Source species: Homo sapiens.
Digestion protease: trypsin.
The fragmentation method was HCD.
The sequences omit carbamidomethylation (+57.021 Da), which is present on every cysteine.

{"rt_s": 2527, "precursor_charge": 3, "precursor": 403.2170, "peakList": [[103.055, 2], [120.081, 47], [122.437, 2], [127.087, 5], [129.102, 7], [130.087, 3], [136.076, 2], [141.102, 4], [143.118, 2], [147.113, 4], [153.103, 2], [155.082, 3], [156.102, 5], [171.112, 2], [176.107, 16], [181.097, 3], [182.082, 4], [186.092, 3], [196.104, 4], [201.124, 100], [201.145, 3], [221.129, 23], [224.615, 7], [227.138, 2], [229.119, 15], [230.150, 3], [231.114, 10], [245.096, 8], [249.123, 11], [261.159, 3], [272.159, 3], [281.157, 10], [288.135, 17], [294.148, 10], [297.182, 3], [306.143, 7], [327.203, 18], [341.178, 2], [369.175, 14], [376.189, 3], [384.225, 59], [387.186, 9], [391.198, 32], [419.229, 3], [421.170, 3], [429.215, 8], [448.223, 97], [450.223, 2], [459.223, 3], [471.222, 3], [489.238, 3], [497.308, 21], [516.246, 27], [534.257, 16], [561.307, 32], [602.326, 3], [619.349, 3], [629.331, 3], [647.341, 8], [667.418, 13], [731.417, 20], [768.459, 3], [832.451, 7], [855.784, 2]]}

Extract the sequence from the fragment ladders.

The neutral mass calculated from the precursor m/z 403.2170 and charge 3+ is 1206.629 Da.

In the y series, reading runs from the C-terminus and begins at water plus a proton (19.018):
y1 147.113: +128.095 = K
y2 294.148: +147.035 = M(+15.99)
y3 391.198: +97.050 = P
y4 448.223: +57.025 = G
y5 561.307: +113.084 = L/I
y7 731.417: +170.110 = perhaps A + V, or G + L/I (order unknown)
Step from the final y ion to the whole peptide (MH+): 476.22 = residues left unassigned

The b ions, taken from the N-terminus, build up from a proton (1.007):
b2 229.119: +228.112 = perhaps D + L/I, or E + V, or M + P (order unknown)
b3 376.189: +147.070 = F
b5 534.257: +158.068 = perhaps A + S, or G + T (order unknown)
b6 647.341: +113.084 = L/I

Given the precursor mass, the b ion at 376.189 and the y ion at 731.417 break bonds that are 101.04 apart: T
Given the precursor mass, the b ion at 534.257 and the y ion at 731.417 break bonds that are 57.03 apart: G

Reading, N- to C-terminus: [228.112 Da]FTGLLGPM[+15.9949]K (unresolved stretches are given as masses). Mass does not tell L from I, so L stands for either.

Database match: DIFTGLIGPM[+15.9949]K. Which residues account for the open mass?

228.112: DI, 228.111 by calculation
The peptide's calculated mass is 1206.632 Da.

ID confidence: 99%
Annotated peaks: 147.113 y1 +K; 294.148 y2 +M[+15.9949]; 391.198 y3 +P; 196.104 y3^2; 448.223 y4 +G; 224.615 y4^2; 561.307 y5 +I; 281.157 y5^2; 731.417 y7 +GL; 229.119 b2 +DI; 376.189 b3 +F; 534.257 b5 +TG; 647.341 b6 +L; 129.102 y1-H2O; 130.087 y1-NH3; 230.150 y2-CH4SO; 327.203 y3-CH4SO; 384.225 y4-CH4SO; 497.308 y5-CH4SO; 667.418 y7-CH4SO; 768.459 y8-CH4SO; 459.223 b4-H2O; 516.246 b5-H2O; 629.331 b6-H2O; 201.124 a2; 619.349 a6; 127.087 internal GP-CO; 143.118 internal GL-CO; 155.082 internal GP; 171.112 internal GL; 221.129 internal FT-CO; 231.114 internal FT-H2O; 245.096 internal PM[+15.9949]; 249.123 internal FT; 261.159 internal IF; 272.159 internal TGL; 288.135 internal FTG-H2O; 306.143 internal FTG; 419.229 internal IFTG; 120.081 imm F